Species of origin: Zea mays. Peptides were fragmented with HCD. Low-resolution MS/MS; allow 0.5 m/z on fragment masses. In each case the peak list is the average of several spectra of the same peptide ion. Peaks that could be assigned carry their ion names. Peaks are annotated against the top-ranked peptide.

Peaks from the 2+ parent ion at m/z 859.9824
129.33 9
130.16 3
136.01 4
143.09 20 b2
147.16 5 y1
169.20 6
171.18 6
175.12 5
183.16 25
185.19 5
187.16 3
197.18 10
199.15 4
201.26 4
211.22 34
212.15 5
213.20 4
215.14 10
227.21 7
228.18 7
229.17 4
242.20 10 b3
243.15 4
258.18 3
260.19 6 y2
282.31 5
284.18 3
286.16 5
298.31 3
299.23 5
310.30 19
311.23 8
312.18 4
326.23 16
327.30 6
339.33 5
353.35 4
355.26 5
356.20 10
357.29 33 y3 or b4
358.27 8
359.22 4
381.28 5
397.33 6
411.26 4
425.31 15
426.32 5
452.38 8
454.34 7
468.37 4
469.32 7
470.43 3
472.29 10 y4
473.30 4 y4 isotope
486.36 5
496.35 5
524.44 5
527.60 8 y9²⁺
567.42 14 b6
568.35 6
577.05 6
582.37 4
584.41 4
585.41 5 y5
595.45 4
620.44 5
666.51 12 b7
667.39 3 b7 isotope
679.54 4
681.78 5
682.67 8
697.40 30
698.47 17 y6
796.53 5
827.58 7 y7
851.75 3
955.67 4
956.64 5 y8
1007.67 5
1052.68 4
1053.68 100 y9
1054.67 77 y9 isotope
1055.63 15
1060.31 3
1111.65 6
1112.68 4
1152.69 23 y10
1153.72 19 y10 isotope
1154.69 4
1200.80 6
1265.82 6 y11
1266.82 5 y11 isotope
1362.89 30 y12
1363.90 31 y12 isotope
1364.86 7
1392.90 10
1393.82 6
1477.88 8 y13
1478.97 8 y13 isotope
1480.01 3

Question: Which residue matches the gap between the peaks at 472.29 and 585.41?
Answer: The distance between the peaks is 113.12, which fits the residue mass of leucine or isoleucine (L/I), 113.08.

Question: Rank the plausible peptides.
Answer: AAVDPIVPEELLDPLK
Confidence in the match: 0.99

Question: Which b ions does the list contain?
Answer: b2, b3, b6 and b7.

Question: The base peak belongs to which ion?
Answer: You are looking at y9 at m/z 1053.68, which corresponds to the last 9 residues (PEELLDPLK), charge 1+.

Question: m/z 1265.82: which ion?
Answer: The m/z 1265.82 peak is y11, meaning the last 11 residues (IVPEELLDPLK), charge 1+.

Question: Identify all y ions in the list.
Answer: y1, y2, y4, y5, y6, y7, y8, y9, y10, y11, y12 and y13.